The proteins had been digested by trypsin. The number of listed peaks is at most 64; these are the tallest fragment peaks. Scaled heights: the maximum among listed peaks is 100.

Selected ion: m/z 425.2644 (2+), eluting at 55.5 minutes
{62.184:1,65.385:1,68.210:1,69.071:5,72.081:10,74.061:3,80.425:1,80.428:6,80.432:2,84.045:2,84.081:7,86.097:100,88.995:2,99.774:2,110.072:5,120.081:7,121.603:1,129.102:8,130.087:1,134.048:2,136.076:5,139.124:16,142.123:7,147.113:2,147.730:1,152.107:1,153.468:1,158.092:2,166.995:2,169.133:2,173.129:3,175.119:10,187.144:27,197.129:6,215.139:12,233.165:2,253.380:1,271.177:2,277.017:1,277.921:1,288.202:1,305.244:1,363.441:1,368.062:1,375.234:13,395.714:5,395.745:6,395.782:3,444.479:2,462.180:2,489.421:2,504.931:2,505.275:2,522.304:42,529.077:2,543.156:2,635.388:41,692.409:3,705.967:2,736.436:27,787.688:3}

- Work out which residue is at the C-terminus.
  R (arginine).

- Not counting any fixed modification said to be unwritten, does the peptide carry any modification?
  No, none to report.

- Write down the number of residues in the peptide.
  Residues: 7.

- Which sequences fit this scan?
  ITIFSLR (0.99)

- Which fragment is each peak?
  74.061,imm. T
86.097,imm. L/I
120.081,imm. F
158.092,y1-NH3
175.119,y1
187.144,a2
197.129,b2-H2O
215.139,b2
271.177,y2-NH3
288.202,y2
375.234,y3
505.275,y4-NH3
522.304,y4
635.388,y5
736.436,y6

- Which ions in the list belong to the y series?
  y1, y2, y3, y4, y5 and y6.

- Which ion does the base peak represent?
  m/z 86.097 = imm. L/I; the immonium ion of leucine or isoleucine.